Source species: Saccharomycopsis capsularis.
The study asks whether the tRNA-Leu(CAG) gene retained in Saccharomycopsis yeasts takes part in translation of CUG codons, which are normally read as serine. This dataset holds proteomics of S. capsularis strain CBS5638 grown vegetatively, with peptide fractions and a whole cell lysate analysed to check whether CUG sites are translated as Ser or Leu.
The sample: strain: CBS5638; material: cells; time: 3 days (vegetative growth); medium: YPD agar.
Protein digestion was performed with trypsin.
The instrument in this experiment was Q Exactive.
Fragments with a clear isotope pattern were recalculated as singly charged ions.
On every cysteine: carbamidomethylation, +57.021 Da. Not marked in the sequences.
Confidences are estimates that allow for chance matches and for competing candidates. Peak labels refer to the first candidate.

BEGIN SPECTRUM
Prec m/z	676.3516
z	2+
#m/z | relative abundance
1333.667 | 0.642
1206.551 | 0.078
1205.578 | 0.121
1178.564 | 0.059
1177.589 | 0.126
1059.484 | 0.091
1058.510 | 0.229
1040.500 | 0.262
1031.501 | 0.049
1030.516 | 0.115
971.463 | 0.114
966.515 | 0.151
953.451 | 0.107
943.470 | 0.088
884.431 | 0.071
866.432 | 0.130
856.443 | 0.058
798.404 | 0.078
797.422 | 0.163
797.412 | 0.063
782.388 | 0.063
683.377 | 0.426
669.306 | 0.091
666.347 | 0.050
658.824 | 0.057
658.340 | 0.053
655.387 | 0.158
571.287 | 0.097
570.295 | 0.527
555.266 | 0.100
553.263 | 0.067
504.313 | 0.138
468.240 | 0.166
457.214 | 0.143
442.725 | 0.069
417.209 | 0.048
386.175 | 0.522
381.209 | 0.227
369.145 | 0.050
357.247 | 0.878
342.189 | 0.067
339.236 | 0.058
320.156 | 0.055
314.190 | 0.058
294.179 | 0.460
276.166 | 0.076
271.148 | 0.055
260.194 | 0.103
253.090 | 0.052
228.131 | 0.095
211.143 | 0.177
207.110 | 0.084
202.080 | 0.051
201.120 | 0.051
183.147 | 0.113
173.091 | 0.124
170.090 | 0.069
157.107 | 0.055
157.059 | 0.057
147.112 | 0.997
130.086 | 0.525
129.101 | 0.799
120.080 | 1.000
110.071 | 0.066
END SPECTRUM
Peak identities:
immonium F	120.080
y1	147.112
y1-H2O	129.101
b5	570.295
y1-NH3	130.086
b3	386.175
y2	294.179
b6	683.377
b10-H2O	1040.500
b10	1058.510
y3	381.209
y4	468.240
b7	797.422
y9	966.515
b4	457.214
b8-H2O	866.432
y11-H2O	1177.589
b11	1205.578
a10	1030.516
y5	555.266
internal IN	228.131
y6	669.306
y2-H2O	276.166
b8²⁺	442.725
b5-NH3	553.263
b6²⁺	342.189
y7	782.388
y11-NH3	1178.564
b2	271.148
internal NS	202.080
b6-NH3	666.347
b3-NH3	369.145
Likeliest peptide: RNDAIINSSSFK - 99%
Theoretical neutral mass: 1350.6892 Da
Mass error: -0.4 ppm
Bonds covered: 10 of 11
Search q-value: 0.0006
Precursor neutral mass: 1350.689 Da
Residues the ladder does not order: R1-N2